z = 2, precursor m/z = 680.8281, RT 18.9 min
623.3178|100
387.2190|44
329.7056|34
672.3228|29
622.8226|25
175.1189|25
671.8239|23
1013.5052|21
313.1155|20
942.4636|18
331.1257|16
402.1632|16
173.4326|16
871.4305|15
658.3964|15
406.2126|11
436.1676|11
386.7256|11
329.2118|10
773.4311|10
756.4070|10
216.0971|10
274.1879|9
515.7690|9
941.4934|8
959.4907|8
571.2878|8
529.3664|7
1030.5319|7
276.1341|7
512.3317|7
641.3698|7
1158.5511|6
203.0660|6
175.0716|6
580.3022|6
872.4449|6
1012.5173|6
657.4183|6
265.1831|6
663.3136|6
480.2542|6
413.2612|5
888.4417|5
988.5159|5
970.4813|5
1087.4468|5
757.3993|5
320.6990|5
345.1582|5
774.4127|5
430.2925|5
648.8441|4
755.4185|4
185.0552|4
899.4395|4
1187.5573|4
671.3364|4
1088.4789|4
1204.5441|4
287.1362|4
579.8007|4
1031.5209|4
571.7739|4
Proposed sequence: DSQAADDQ[Deamidated]VRVR (confident)
PTMs: deamidation on Q8; Molecular formula: C53H89N19O23; Explained intensity: 69%; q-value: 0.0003
Interpreted peaks: 175.0716 a2, 175.1189 y1, 185.0552 b2-H2O, 203.0660 b2, 216.0971 int(SQ), 274.1879 y2, 287.1362 int(SQA), 313.1155 b3-H2O, 331.1257 b3, 387.2190 y6++, 402.1632 b4, 413.2612 y3-NH3, 430.2925 y3, 480.2542 y8++, 512.3317 y4-NH3, 515.7690 y9++, 529.3664 y4, 571.2878 y10-NH3++, 579.8007 y10++, 623.3178 y11++, 641.3698 y5-NH3, 658.3964 y5, 671.8239 parent-H2O++, 672.3228 parent-NH3++, 755.4185 y6-H2O, 756.4070 y6-NH3, 773.4311 y6, 871.4305 y7-NH3, 888.4417 y7, 941.4934 y8-H2O, 942.4636 y8-NH3, 959.4907 y8, 1012.5173 y9-H2O, 1013.5052 y9-NH3, 1030.5319 y9, 1087.4468 b10

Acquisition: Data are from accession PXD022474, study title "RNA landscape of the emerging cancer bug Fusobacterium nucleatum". This sample is of Fusobacterium nucleatum subsp. nucleatum ATCC 23726 origin. Experimental condition: strain: ATCC 23726. Peptides were produced with trypsin as the protease. The mass spectrometer used was Orbitrap Fusion, with HCD as the fragmentation method.